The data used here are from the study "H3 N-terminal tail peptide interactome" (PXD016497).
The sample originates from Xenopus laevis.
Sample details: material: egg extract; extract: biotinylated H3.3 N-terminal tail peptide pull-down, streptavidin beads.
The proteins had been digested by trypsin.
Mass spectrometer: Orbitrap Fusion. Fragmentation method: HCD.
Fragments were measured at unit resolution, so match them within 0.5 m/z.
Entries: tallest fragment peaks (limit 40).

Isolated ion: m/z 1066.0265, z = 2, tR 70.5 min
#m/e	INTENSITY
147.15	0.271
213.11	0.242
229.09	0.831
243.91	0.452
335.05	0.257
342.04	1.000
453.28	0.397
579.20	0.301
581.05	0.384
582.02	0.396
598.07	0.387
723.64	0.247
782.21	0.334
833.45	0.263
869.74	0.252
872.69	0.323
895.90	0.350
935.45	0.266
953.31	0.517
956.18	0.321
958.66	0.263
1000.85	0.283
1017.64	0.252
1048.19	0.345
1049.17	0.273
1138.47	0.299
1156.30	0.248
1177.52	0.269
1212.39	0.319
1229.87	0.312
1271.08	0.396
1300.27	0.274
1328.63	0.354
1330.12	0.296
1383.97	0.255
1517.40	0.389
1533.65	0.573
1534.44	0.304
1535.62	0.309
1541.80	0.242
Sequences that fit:
* NNIQQPLEQLGNADNFTSK, probability 90%
Modified residues: none
Elemental formula: C90H143N27O33
Monoisotopic mass: 2130.0342 Da
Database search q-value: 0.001
From protein: Wings apart-like protein homolog (wapl.S, A0A8J0U1Y2)
Species: Xenopus laevis
Neutral mass: 2130.038 Da
Residues whose order the peaks leave open: P6-L10, G11-N12, A13-F16, T17-S18
Ion assignments: [(147.15, "y1"), (335.05, "y3"), (782.21, "y7"), (953.31, "y9"), (1533.65, "y14"), (895.90, "y16^2+"), (229.09, "b2"), (342.04, "b3"), (579.20, "y5-17"), (1177.52, "y11-17"), (598.07, "b5 or y11^2+")]